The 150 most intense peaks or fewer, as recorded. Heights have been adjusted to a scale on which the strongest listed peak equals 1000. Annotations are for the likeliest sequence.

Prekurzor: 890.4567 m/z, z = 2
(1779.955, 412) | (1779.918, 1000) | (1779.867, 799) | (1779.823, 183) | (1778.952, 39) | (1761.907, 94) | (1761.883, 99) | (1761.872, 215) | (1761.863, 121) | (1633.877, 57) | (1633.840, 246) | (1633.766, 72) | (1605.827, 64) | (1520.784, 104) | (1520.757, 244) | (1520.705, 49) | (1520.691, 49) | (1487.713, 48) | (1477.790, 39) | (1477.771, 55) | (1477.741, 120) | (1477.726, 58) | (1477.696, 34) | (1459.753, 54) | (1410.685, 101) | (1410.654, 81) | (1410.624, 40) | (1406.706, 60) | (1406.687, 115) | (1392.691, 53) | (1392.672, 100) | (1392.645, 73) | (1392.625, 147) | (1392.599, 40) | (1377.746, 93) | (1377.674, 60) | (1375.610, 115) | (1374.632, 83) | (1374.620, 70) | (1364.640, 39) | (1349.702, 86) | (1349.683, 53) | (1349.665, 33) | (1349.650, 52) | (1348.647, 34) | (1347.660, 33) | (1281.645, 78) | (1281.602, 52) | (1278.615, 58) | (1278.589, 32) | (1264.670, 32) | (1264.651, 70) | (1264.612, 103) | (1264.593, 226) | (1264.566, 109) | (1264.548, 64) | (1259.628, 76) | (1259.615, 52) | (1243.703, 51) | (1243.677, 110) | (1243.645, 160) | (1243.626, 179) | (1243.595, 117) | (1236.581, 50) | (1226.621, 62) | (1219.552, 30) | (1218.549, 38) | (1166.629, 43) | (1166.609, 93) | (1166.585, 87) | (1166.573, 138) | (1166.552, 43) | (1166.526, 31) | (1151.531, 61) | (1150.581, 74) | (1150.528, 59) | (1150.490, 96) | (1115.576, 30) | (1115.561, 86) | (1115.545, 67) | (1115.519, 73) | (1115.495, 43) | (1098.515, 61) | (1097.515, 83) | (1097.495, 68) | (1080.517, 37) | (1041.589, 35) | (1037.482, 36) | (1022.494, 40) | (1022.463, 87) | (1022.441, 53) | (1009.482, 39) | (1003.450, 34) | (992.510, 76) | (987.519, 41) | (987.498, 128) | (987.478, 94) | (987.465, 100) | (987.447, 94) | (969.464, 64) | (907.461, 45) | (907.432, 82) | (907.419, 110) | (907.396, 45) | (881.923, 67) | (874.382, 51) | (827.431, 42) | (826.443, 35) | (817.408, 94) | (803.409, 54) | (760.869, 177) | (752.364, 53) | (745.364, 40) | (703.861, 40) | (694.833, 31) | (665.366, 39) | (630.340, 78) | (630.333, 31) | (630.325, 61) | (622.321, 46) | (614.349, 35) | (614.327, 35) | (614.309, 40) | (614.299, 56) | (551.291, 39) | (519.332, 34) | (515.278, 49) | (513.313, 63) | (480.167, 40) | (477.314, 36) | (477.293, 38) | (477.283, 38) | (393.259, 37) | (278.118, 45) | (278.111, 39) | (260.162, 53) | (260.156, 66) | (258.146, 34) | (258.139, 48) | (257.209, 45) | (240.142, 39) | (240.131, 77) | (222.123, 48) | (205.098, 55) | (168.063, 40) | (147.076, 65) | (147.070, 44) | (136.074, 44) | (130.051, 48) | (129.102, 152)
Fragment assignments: y1 at 147.076 | y2 at 260.162 | y10 at 1166.585 | y11 at 1281.602 | y12 at 1410.654 | b5 at 614.299 | b7 at 827.431 | b9 at 1041.589 | b11 at 1243.626 | b11(2+) at 622.321 | b12 at 1406.687 | b12(2+) at 703.861 | b13 at 1520.757 | b13(2+) at 760.869 | b14 at 1633.840 | b14(2+) at 817.408 | y1-NH3 at 130.051 | y11-NH3 at 1264.593 | y12-H2O at 1392.645 | y14-H2O at 1633.766 | b2-NH3 at 240.131 | b11-NH3 at 1226.621 | b12-H2O(2+) at 694.833 | b13-NH3(2+) at 752.364 | a14 at 1605.827 | prec-NH3(2+) at 881.923 | prec at 1779.867 | int SDYN at 480.167 | imm. Y at 136.074
ID: KQLEDGRTLSDYNIQ, secure, 99%
Modified residues: none | Monoisotopic mass: 1778.8799 Da | Mass error: +10.6 ppm | Intensity explained: 26% | Backbone bonds with an ion: 9 of 14 | Order not fixed by the main ion series: K1-L3, G6-R7, T8-L9, S10-D11

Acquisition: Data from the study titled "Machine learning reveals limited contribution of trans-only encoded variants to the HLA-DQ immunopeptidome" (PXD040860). Species sampled: Homo sapiens. Sample details: run type: fraction series; strain: IHW09060; material: HLA-homozygous B lymphoblastoid cells; medium: RPMI with 15% fetal bovine serum and sodium pyruvate; extract: HLA-DQ-bound peptides (SPVL3 antibody affinity eluate); fraction: RP-HPLC fraction 18. These peptides were analyzed without prior protease digestion. Acquisition was done on TripleTOF 5600.